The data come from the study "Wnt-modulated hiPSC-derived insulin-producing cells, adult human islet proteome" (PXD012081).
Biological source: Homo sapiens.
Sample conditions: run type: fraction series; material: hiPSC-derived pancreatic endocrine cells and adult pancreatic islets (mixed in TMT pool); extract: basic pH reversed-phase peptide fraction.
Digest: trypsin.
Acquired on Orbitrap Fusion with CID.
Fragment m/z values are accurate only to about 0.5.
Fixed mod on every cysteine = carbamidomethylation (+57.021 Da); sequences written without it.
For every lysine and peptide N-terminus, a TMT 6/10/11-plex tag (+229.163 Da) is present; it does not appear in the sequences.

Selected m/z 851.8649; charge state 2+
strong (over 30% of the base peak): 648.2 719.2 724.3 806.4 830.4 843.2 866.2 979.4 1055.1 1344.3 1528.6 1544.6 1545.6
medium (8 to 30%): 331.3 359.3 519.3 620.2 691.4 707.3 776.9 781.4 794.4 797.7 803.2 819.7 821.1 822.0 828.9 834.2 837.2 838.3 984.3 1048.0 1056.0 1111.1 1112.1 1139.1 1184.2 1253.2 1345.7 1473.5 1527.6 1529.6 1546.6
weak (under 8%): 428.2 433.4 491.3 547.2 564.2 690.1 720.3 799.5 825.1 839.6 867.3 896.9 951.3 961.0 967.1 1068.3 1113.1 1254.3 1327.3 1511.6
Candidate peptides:
1. ECEAFICNCDR, very strong
PTMs: only the fixed ones
Elemental formula: C65[13C]4H108N19[15N]O24S3
Error: +2.4 ppm
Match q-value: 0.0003
Source protein: Phospholipase A2 (PLA2G1B, P04054)
Position in protein: 112-122
Organism: Homo sapiens
Precursor neutral mass: 1701.715 Da
Peak labels:
  331.3 a1
  359.3 b1
  491.3 a2
  519.3 b2
  547.2 y4-NH3
  564.2 y4
  620.2 a3
  648.2 b3
  691.4 a4
  719.2 b4
  720.3 b4 isotope
  724.3 y5
  837.2 y6
  838.3 y6 isotope
  843.2 precursor-H2O 2+
  866.2 b5
  867.3 b5 isotope
  951.3 a6
  979.4 b6
  984.3 y7
  1055.1 y8
  1056.0 y8 isotope
  1184.2 y9
  1253.2 b8
  1254.3 b8 isotope
  1327.3 y10-NH3
  1344.3 y10
  1511.6 b10-NH3
  1528.6 b10
  1529.6 b10 isotope